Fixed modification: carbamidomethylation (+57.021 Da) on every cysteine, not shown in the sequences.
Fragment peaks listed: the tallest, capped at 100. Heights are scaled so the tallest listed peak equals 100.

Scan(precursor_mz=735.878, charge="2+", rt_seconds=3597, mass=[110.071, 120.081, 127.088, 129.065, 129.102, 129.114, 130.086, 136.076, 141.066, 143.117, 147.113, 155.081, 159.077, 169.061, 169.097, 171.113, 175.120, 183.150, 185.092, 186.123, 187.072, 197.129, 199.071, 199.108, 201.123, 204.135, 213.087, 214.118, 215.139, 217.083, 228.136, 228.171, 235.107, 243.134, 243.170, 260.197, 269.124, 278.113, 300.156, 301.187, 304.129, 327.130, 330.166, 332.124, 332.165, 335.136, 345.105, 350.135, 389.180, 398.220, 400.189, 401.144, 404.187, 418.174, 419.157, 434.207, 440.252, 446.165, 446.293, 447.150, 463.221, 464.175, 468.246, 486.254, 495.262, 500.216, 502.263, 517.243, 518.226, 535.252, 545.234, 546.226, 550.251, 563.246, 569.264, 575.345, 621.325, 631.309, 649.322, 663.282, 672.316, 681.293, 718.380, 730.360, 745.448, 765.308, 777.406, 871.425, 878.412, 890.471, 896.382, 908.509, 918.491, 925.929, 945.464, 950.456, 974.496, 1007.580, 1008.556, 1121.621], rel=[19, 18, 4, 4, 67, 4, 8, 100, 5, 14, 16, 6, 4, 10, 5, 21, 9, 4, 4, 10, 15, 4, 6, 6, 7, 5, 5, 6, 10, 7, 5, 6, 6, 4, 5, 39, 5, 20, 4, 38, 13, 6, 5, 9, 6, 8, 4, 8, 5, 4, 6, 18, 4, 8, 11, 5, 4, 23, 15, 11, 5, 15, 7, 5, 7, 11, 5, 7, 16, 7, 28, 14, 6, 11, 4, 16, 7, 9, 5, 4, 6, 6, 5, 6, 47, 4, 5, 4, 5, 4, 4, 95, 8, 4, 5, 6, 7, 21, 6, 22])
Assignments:
| m/z | ion |
|---|---|
| 260.197 | y2 |
| 446.293 | y4 |
| 575.345 | y5 |
| 745.448 | y7 |
| 908.509 | y8 |
| 1007.580 | y9 |
| 1121.621 | y10 |
| 187.072 | b2 |
| 350.135 | b3 |
| 464.175 | b4 |
| 563.246 | b5 |
| 243.170 | y2-NH3 |
| 169.061 | b2-H2O |
| 332.124 | b3-H2O |
| 446.165 | b4-H2O |
| 447.150 | b4-NH3 |
| 545.234 | b5-H2O |
| 546.226 | b5-NH3 |
| 878.412 | b8-H2O |
| 159.077 | a2 |
| 535.252 | a5 |
| 143.117 | int. GI-CO |
| 171.113 | int. GI |
| 186.123 | int. NV-CO |
| 199.071 | int. ES-H2O |
| 214.118 | int. NV |
| 215.139 | int. IE-CO |
| 217.083 | int. ES |
| 228.171 | int. VK |
| 243.134 | int. IE |
| 278.113 | int. YN |
| 300.156 | int. GIE |
| 330.166 | int. IES |
| 335.136 | int. GYN |
| 434.207 | int. GYNV |
| 463.221 | int. YGIE |
| 136.076 | immonium Y |
Peptide: EGYNVYGIESVKI (confident, 99%)
Mods: none
Formula: C67H103N15O22
Bonds covered: 8 of 12
Precursor neutral mass: 1469.741 Da
Order not shown by the fragments: E1-G2, G7-I8, S10-V11, K12-I13

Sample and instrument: Species listed for the study: Homo sapiens and Mus musculus. Digestion enzyme: trypsin. Fragmentation used: HCD.